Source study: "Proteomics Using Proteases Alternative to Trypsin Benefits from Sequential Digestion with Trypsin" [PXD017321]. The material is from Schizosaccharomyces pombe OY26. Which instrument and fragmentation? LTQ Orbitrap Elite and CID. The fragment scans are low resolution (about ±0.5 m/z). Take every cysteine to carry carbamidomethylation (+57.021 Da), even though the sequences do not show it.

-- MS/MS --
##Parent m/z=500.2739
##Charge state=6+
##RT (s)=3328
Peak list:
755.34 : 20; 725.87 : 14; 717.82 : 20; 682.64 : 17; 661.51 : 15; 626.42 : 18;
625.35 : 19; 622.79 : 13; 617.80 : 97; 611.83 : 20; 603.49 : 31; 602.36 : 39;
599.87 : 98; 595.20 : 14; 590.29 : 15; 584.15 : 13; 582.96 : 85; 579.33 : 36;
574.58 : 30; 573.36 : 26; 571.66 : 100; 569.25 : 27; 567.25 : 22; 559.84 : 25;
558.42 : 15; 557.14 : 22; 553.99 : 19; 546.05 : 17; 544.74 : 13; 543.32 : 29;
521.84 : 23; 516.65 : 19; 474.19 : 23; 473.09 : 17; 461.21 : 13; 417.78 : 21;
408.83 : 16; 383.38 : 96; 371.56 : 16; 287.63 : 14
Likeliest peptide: DRCGLLLERHAKIATDGQKPFLKKDS - 0.90
Molecular formula: C130H218N40O39S
Theoretical neutral mass: 2995.6026 Da
Matched intensity: 16%
Precursor neutral mass: 2995.600 Da
Annotation:
* 582.96 = y16+++
* 602.36 = b5+
* 579.33 = b15+++
* 590.29 = y5+
* 661.51 = b11++